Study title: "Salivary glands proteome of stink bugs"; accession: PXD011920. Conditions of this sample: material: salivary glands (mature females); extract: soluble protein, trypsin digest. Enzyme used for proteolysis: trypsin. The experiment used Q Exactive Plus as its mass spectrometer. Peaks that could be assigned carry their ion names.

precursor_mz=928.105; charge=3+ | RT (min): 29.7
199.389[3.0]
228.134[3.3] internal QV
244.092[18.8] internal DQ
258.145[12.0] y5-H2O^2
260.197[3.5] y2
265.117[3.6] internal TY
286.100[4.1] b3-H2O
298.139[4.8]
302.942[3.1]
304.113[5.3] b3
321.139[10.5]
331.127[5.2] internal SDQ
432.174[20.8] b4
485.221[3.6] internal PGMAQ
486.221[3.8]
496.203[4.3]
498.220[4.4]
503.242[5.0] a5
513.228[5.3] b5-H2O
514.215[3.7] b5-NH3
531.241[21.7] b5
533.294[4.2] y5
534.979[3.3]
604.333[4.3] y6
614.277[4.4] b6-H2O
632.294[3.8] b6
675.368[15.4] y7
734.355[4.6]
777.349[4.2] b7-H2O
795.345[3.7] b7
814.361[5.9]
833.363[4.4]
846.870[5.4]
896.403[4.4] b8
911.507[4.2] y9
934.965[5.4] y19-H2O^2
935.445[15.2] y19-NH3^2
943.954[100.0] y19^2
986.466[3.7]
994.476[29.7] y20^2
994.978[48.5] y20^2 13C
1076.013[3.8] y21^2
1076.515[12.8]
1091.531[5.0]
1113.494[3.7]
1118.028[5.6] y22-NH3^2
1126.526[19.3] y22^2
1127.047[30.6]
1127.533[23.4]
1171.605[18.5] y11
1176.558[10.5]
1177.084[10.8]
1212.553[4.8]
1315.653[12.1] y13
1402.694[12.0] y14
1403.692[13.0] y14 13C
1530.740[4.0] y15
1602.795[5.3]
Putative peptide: TSDQVTYTPGMAQSGSPYHVAASGEIK, 0.99
Mods: none
Chemical formula: C119H184N32O43S
Theoretical neutral mass: 2781.2916 Da
Intensity explained: 73%
Bonds covered: 15 of 26
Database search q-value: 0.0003
Order taken from the database: T1-D3, P9-A12, G15-S16, P17-Y18, H19-V20, S23-E25, I26-K27